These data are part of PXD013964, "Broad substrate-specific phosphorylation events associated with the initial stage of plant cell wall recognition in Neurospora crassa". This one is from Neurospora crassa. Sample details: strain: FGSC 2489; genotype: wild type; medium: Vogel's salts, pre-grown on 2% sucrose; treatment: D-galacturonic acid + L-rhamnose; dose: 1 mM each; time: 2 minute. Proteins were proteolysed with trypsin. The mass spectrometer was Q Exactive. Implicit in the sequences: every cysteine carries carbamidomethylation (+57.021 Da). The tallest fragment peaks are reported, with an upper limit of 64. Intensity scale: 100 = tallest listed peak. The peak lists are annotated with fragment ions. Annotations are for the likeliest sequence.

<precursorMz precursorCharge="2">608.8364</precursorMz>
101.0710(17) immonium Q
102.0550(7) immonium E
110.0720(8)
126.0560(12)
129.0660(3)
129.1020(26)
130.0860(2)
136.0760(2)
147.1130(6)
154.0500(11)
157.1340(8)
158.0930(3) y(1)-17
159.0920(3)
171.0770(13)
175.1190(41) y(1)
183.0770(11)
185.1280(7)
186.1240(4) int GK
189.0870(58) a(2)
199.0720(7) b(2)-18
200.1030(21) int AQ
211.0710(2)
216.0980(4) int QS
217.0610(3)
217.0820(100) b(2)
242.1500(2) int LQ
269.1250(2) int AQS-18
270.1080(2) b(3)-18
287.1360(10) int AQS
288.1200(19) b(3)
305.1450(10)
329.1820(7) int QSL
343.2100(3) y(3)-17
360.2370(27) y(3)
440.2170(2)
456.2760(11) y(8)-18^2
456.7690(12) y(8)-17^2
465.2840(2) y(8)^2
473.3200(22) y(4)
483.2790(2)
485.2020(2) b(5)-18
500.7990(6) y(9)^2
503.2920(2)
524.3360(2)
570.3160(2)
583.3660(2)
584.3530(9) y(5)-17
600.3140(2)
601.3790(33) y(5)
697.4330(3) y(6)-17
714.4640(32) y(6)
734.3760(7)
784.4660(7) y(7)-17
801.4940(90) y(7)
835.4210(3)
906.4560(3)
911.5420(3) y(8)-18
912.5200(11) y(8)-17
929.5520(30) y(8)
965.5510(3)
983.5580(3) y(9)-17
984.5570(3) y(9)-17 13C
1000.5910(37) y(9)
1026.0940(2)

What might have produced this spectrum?
SEAQSLQLGKR (confidence 99%)

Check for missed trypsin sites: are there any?
Yes; the enzyme missed 1, after K10.

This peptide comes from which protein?
Eukaryotic translation initiation factor 5 (NCU00366, Q7RYU2), residues 205 to 215.